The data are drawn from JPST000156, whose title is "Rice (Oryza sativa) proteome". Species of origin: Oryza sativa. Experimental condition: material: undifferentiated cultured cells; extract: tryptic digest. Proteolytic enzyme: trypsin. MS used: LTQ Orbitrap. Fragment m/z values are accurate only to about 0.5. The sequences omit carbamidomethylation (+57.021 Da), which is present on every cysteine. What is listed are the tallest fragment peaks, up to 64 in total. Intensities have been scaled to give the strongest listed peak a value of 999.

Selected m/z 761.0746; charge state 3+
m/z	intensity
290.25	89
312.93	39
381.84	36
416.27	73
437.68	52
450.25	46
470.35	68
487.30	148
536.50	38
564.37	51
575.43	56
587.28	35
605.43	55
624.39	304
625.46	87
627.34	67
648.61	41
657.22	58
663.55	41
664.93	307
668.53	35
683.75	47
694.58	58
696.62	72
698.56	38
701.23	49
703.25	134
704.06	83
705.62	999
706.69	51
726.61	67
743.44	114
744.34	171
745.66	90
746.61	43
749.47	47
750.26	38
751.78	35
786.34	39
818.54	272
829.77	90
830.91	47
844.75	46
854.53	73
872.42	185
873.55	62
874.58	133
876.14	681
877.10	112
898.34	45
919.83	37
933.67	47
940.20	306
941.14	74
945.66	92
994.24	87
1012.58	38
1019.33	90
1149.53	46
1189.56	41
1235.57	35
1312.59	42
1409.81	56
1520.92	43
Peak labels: y4 (416.27); y5 (487.30); y6 (624.39); y8 (874.58); y9 (945.66); y11 (1149.53); y11²⁺ (575.43); y12 (1312.59); y13 (1409.81); y13²⁺ (705.62); y15²⁺ (818.54); y16²⁺ (876.14); y17²⁺ (940.20); y18³⁺ (664.93); b3 (290.25); b8 (872.42); b11 (1189.56); b14 (1520.92); b15²⁺ (829.77); b17²⁺ (933.67); y7-H2O (743.44); y7-NH3 (744.34); b8-H2O (854.53); y19³⁺ or b20³⁺ (703.25); y6 M+1 (625.46); b8 M+1 (873.55)
Shortlist:
* SSDLKDLLPYGFAIHHAGLAR	very high
Modifications: none
Molecular formula: C104H161N29O29
Monoisotopic mass: 2280.2015 Da
Matched intensity: 70%
Backbone bonds with an ion: 14 of 20
Protein match: RNA helicase (OsJ_05035, B9F1R2)
Protein positions: 867-887
Protein's organism: Oryza sativa
Neutral mass: 2280.202 Da
Order taken from the database: S1-D3, G18-R21